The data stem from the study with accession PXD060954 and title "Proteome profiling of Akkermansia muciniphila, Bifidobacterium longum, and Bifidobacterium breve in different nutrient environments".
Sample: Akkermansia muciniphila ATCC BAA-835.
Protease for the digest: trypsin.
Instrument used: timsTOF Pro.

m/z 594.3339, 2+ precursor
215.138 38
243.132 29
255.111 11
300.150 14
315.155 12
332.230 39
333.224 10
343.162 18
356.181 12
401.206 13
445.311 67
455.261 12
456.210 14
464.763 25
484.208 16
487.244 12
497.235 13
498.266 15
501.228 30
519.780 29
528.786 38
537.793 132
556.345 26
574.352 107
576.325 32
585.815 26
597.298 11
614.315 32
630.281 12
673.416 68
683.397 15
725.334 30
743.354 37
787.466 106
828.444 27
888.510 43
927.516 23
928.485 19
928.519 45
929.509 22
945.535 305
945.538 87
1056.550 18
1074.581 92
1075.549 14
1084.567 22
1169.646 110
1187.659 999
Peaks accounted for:
- 332.230: y3
- 445.311: y4
- 574.352: y5
- 673.416: y6
- 787.466: y7
- 888.510: y8
- 945.538: y9
- 1074.581: y10
- 537.793: y10^2
- 243.132: b2
- 300.150: b3
- 401.206: b4
- 614.315: b6
- 743.354: b7
- 556.345: y5-H2O
- 927.516: y9-H2O
- 928.519: y9-NH3
- 464.763: y9-NH3^2
- 1056.550: y10-H2O
- 528.786: y10-H2O^2
- 497.235: b5-H2O
- 597.298: b6-NH3
- 725.334: b7-H2O
- 215.138: a2
- 585.815: precursor-NH3^2
- 1187.659: precursor
- 343.162: int. NVE
Ranked matches:
  LEGTNVEIGKK: 99%
Elemental formula: C51H90N14O18
Precursor mass error: -2.1 ppm
Backbone bonds with an ion: 8 of 10
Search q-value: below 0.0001
Taxon: Akkermansia muciniphila
Measured neutral mass: 1186.653 Da
Order not fixed by the main ion series: G9-K11